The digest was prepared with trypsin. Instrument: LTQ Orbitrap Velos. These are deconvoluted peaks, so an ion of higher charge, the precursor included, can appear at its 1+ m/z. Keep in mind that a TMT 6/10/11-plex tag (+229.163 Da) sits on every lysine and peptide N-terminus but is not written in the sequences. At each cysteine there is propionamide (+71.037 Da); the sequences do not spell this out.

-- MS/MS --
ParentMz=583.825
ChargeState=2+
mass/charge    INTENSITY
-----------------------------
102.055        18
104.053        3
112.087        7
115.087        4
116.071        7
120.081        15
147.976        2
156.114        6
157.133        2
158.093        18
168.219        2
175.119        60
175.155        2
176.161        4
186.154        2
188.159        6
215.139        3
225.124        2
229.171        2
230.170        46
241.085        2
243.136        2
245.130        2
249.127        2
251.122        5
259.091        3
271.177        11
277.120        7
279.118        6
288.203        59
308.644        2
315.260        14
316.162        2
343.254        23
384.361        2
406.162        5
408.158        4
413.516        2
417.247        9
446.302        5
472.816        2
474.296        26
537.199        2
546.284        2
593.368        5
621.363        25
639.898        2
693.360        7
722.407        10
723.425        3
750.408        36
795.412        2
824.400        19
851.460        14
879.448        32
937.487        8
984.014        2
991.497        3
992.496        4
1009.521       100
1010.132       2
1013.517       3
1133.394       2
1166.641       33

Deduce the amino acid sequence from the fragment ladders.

Since the precursor at m/z 583.825 has charge 2+, its neutral mass is 1165.635 Da.

Beginning at water plus a proton (19.018), read the y ions from the C-terminus:
y1 175.119: +156.101 = R
y2 288.203: +113.084 = L/I
y3 417.247: +129.044 = E
y4 546.284: +129.037 = E
y5 693.360: +147.076 = F
y6 824.400: +131.040 = M
From the end of the y ladder to the whole peptide (MH+): 342.24 = L/I with the terminal +229.16

b-ion series, N-terminus onward, starting at 1.007 (a proton):
b1 343.254: +342.247 = L/I with the terminal +229.16
b2 474.296: +131.042 = M
b3 621.363: +147.067 = F
b4 750.408: +129.045 = E
b5 879.448: +129.040 = E
Subtracting water and the last b ion from MH+: 269.18 = perhaps L/I + R (order unknown)

Match: LMFEELR, calculated mass 1165.637 Da. Telling L from I takes more than these masses.

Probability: 99%
Assignments: Imm-E 102.06 | Imm-M 104.05 | Imm-R-NH3 112.09 | Imm-F 120.08 | y1-NH3 158.09 | y1 175.12 | int(EL-CO) 215.14 | int(EL-H2O) 225.12 | whole tag 230.17 | int(EL) 243.14 | int(MF-CO) 251.12 | int(EE) 259.09 | y2-NH3 271.18 | int(FE) 277.12 | int(MF) 279.12 | y2 288.20 | a1 315.26 | b1 343.25 | int(FEE) 406.16 | int(MFE) 408.16 | y3 417.25 | a2 446.30 | b2 474.30 | int(MFEE) 537.20 | y4 546.28 | a3 593.37 | b3 621.36 | y5 693.36 | a4 722.41 | b4 750.41 | y6 824.40 | a5 851.46 | b5 879.45 | prec 1166.64